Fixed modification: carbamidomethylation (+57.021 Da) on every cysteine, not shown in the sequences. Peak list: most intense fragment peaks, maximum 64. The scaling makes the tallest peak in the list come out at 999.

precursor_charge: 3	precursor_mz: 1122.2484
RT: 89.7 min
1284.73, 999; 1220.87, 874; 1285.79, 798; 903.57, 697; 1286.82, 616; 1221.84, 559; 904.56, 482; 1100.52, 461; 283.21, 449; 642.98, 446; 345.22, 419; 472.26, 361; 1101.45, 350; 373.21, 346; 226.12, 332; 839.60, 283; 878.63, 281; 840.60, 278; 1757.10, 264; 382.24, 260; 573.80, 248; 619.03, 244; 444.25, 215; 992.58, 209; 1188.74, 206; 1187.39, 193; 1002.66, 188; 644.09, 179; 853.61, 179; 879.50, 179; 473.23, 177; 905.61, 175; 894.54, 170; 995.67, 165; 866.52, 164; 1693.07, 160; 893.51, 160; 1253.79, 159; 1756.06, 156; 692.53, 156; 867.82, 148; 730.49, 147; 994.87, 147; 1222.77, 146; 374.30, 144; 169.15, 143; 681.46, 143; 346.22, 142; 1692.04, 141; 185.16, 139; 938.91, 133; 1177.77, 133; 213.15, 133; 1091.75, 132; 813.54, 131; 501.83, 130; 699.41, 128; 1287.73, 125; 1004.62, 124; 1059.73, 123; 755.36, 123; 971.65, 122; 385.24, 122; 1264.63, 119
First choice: IVSSSQQYTTSALGSVPAGFVPGQVPLSGVAM[Oxidation]GR
Assignment confidence: 0.90
Other candidates: none close
Modified residues: oxidation on M32; Formula: C147H238N40O48S; Explained intensity: 33%; Observed mass: 3363.723 Da; Residues the ladder does not order: I1-V2, S3-Q7, T9-A12, L13-G14, S15-V16, P17-F20, G23-Q24, P26-R34
Fragment ions:
* 903.57 = y(9)
* 1002.66 = y(10)
* 501.83 = y(10)^2
* 1187.39 = y(12)
* 1284.73 = y(13)
* 642.98 = y(13)^2
* 692.53 = y(14)^2
* 1756.06 = y(18)
* 878.63 = y(18)^2
* 971.65 = y(20)^2
* 213.15 = b(2)
* 730.49 = b(7)
* 893.51 = b(8)
* 1253.79 = b(12)
* 185.16 = a(2)
* 904.56 = y(9) iso1
* 1285.79 = y(13) iso1

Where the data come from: The sample was sourced from Toxoplasma gondii. Digestion of the proteins employed trypsin. The instrument was Orbitrap Eclipse. Fragment tolerance: 0.5 m/z.